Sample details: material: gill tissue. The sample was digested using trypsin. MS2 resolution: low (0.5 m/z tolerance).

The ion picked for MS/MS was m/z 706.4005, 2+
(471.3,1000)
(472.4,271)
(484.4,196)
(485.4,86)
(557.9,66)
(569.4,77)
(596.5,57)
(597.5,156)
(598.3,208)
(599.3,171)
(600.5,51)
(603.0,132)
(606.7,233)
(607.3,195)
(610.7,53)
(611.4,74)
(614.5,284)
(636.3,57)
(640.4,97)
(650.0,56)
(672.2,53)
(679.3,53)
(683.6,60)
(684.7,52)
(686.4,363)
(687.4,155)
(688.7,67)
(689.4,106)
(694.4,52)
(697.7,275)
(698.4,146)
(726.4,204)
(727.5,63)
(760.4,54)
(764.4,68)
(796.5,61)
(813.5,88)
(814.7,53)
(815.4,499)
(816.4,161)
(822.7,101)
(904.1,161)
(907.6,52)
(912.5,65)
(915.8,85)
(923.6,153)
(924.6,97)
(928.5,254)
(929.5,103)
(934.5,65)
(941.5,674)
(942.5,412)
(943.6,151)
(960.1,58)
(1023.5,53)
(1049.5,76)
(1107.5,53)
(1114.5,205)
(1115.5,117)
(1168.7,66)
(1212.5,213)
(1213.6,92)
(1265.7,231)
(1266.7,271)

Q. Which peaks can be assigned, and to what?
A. 471.3 -> y4, 686.4 -> y6, 815.4 -> y7, 928.5 -> y8, 1114.5 -> y9, 557.9 -> y9(2+), 614.5 -> y10(2+), 650.0 -> y11(2+), 484.4 -> b4, 597.5 -> b5, 726.4 -> b6, 813.5 -> b7, 941.5 -> b8, 1265.7 -> b11, 923.6 -> b8-H2O, 569.4 -> a5, 697.7 -> parent-H2O(2+), 472.4 -> y4 13C, 485.4 -> b4 13C, 687.4 -> y6 13C, 727.5 -> b6 13C, 816.4 -> y7 13C, 924.6 -> b8-H2O 13C, 929.5 -> y8 13C, 942.5 -> b8 13C, 1115.5 -> y9 13C

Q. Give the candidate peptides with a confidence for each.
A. IAIWLESQPQVK (firm, 99%)

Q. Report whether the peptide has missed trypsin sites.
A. No missed cleavages.

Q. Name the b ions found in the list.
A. b4, b5, b6, b7, b8 and b11.

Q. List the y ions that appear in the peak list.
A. y4, y6, y7, y8, y9, y10 and y11.

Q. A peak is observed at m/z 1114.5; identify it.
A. Ion: y9. m/z: 1114.5. Corresponds to the last 9 residues (WLESQPQVK), charge 1+.